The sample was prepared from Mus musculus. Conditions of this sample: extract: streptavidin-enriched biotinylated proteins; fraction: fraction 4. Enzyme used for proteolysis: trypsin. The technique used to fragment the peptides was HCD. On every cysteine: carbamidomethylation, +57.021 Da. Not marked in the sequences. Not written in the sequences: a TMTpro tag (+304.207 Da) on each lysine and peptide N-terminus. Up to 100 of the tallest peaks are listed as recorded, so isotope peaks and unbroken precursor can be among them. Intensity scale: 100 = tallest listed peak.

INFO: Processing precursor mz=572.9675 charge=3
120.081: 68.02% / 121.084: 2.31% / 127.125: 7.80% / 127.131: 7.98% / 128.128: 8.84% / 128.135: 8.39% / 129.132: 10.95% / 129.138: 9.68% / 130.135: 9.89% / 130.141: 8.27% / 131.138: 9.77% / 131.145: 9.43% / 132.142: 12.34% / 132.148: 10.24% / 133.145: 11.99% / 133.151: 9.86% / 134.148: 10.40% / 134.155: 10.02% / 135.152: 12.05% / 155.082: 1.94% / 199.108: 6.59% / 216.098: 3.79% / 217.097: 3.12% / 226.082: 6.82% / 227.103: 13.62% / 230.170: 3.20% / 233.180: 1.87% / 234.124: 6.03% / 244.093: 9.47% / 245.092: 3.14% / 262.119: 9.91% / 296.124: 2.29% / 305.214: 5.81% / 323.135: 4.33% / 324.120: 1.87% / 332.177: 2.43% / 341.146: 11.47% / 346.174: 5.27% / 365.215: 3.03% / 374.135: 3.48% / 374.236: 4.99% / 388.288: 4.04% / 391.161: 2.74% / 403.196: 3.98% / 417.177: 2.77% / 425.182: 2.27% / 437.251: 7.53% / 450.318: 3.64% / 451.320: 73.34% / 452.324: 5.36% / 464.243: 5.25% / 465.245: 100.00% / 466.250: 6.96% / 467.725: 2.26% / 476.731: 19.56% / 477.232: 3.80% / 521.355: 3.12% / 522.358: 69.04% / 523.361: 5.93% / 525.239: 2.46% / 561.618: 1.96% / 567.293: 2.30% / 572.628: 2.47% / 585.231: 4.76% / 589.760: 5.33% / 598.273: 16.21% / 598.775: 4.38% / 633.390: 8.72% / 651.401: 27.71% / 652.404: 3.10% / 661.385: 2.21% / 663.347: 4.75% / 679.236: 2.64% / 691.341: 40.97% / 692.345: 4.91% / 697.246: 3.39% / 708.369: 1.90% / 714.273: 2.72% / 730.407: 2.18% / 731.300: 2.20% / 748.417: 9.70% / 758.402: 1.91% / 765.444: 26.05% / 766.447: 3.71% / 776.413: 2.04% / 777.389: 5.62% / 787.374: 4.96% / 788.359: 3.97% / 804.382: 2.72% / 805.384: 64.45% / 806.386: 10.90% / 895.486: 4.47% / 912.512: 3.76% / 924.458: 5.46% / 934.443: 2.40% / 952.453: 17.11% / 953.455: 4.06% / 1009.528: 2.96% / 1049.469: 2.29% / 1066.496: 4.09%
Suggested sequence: CPENFNEAK
Estimated probability: 99%
PTMs: only the fixed ones | Calculated mass: 1715.8798 Da | Explained intensity: 85% | Cleavages seen: 7 of 8 | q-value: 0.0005 | Precursor neutral mass: 1715.881 Da | Residues the ladder does not order: P2-E3
Assigned peaks: 465.25 b1+, 451.32 y1+, 522.36 y2+, 120.08 imm F, 805.38 b4+, 691.34 b3+, 651.40 y3+, 765.44 y4+, 952.45 b5+, 227.10 int. PE, 132.14 reporter, 135.15 reporter, 133.15 reporter, 341.15 int. PEN, 129.13 reporter, 806.39 b4+ 13C, 134.15 reporter, 132.15 reporter, 134.16 reporter, 262.12 int. NF, 130.14 reporter, 133.15 reporter, 131.14 reporter, 748.42 y4-NH3+, 129.14 reporter, 244.09 int. EN, 131.15 reporter, 128.13 reporter, 633.39 y3-H2O+, 128.14 reporter, 130.14 reporter, 127.13 reporter, 127.13 reporter, 437.25 a1+, 466.25 b1+ 13C, 226.08 int. EN-H2O, 199.11 int. PE-CO, 234.12 int. NF-CO, 523.36 y2+ 13C, 305.21 intact tag, 777.39 a4+, 924.46 a5+, 452.32 y1+ 13C, 787.37 b4-H2O+, 692.35 b3+ 13C, 663.35 a3+, 895.49 y5-NH3+, 323.14 int. PEN-H2O, 1066.50 b6+, 953.46 b5+ 13C, 788.36 b4-NH3+, 216.10 int. EN-CO, 912.51 y5+, 766.45 y4+ 13C, 652.40 y3+ 13C, 1009.53 y6-NH3+, 391.16 int. ENF, 934.44 b5-H2O+, 121.08 imm F 13C, 567.29 prec-NH3+++, 1049.47 b6-NH3+, 731.30 int. PENFNE